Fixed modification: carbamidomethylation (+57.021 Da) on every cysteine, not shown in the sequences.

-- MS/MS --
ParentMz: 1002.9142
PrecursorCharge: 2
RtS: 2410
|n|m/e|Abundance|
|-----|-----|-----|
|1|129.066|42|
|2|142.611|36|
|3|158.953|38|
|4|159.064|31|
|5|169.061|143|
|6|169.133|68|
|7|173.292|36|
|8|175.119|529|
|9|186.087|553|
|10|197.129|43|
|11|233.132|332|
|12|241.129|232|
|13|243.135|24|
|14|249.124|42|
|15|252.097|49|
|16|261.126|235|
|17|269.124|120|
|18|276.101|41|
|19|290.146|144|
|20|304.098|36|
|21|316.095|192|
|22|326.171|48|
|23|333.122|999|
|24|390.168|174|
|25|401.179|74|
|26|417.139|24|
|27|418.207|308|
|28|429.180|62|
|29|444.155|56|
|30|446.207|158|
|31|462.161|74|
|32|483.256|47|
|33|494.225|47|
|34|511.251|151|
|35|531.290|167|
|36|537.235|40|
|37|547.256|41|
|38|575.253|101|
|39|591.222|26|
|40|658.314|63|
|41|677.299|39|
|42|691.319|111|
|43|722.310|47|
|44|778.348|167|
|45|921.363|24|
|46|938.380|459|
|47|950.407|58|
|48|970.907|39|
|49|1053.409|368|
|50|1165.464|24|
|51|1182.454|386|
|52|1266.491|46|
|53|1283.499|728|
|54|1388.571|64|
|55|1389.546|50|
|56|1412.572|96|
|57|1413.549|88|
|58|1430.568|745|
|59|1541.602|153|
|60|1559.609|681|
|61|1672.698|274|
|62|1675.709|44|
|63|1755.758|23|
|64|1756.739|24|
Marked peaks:
169.06	b2-NH3
175.12	y1
186.09	b2
233.13	M[+15.9949]I-CO internal
243.14	IE internal
249.12	FT internal
261.13	M[+15.9949]I internal
269.12	b3-CH4SO
276.10	QM[+15.9949] internal
290.15	y2
316.10	b3-NH3
333.12	b3
390.17	M[+15.9949]IE internal
401.18	y3-NH3
418.21	y3
429.18	b4-NH3
446.21	b4
511.25	b5-CH4SO
531.29	y4
537.24	M[+15.9949]IEF internal
547.26	a5
575.25	b5
691.32	y5
722.31	b6
778.35	y6
921.36	y7-NH3
938.38	y7
970.91	precursor-CH4SO++
1053.41	y8
1182.45	y9
1283.50	y10
1413.55	y11-NH3
1430.57	y11
1541.60	y12-H2O
1559.61	y12
1672.70	y13
Suggested sequence: GQM[+15.9949]IEFTEDCSCLQDR - 0.99
PTMs: oxidation on M3
Precursor mass error: +5.8 ppm
Intensity explained: 86%
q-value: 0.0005
Taxon: Homo sapiens
Observed mass: 2003.814 Da

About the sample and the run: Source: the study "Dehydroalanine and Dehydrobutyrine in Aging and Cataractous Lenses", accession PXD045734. The sample under study is from Homo sapiens. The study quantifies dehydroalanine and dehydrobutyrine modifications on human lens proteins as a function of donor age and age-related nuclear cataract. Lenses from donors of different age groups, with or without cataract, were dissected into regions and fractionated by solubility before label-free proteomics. The sample: material: lens fiber cells; extract: urea-insoluble fraction; lens region: outer nucleus. Peptides were generated by digestion with trypsin. Mass spectrometer Q Exactive, fragmentation HCD.